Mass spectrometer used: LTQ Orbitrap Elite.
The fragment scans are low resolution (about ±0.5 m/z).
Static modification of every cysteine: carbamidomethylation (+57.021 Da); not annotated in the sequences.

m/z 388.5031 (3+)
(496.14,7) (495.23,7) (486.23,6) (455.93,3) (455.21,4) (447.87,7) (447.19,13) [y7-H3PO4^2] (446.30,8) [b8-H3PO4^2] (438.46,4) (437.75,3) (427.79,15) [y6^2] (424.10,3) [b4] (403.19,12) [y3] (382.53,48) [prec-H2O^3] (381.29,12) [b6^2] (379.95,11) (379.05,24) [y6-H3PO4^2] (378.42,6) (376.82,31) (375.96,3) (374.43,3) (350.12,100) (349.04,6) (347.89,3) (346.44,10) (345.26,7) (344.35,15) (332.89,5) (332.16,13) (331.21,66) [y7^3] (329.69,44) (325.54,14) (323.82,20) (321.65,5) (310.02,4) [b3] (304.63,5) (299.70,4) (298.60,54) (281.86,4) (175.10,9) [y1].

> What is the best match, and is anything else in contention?
GDHNRT[+79.9663]LDR
P(correct): 90%
Not ruled out: KS[+79.9663]QEVT[+79.9663]RR, 5%